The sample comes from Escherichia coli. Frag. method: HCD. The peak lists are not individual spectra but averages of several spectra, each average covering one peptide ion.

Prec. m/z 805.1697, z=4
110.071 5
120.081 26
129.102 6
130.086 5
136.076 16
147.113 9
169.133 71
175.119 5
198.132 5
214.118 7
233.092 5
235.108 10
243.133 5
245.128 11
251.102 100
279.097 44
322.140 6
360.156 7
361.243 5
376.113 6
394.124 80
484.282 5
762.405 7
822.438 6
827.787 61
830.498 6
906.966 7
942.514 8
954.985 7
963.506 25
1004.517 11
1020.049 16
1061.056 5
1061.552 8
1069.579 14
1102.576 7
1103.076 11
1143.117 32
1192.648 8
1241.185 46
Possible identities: {"DYDFPVPVFVLPERGENLYHQEVLTLK": "90%"}
PTMs: none | Bond coverage: 12 of 26 | Protein's organism: Escherichia coli | Order not shown by the fragments: D1-Y2, F4-V6, P12-Y19, Q21-L24, T25-L26
Peak annotations: 110.071: imm. H, 120.081: imm. F, 129.102: y1-H2O, 130.086: y1-NH3, 136.076: imm. Y, 147.113: y1, 245.128: int(FP), 251.102: a2, 279.097: b2, 360.156: int(DFP), 361.243: y3, 376.113: b3-H2O, 394.124: b3, 484.282: y8(2+), 827.787: y21(3+), 830.498: y7, 954.985: y16-NH3(2+), 963.506: y16(2+), 1020.049: y17(2+), 1069.579: y18(2+), 1143.117: y19(2+), 1192.648: y20(2+), 1241.185: y21(2+)